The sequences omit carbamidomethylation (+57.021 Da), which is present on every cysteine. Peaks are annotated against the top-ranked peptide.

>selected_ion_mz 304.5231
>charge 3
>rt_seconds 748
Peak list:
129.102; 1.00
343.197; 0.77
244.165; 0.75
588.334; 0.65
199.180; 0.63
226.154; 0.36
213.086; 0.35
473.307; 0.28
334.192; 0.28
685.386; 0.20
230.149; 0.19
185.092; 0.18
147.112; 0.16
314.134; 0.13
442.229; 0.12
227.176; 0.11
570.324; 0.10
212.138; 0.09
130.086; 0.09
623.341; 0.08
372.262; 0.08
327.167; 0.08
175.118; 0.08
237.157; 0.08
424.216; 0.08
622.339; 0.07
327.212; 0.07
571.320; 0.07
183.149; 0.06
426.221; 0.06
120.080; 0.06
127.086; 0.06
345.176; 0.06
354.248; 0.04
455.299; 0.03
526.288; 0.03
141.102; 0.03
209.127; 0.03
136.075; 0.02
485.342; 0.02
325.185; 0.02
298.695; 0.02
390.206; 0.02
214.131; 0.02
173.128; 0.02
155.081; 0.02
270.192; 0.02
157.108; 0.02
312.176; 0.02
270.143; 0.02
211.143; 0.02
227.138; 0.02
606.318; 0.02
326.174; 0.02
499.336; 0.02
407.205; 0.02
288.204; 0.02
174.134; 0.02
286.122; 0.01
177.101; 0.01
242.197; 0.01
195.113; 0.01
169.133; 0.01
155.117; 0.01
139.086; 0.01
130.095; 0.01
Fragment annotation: 147.112 is y1 +K | 588.334 is y5 | 685.386 is y6 +P | 343.197 is y6 2+ | 227.176 is b2 +LL | 129.102 is y1-H2O | 130.086 is y1-NH3 | 570.324 is y5-H2O | 334.192 is y6-H2O 2+ | 199.180 is a2 | 442.229 is internal-AQIE
Sequence: LLPAQIEK
Match probability: 0.75
Measured neutral mass: 910.547 Da

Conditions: The sample material stems from Homo sapiens. Recorded for this sample: strain: Flp-In 293 T-REx; material: cells; genotype: BirA*-GR3KR SUMOylation-deficient glucocorticoid receptor (K277,293,703R), tetracycline-inducible; treatment: dexamethasone; time: 6 h; extract: Strep-Tactin biotin pull-down. Digest: trypsin. Mass spectrometer: LTQ Orbitrap Elite. Fragmentation method: HCD.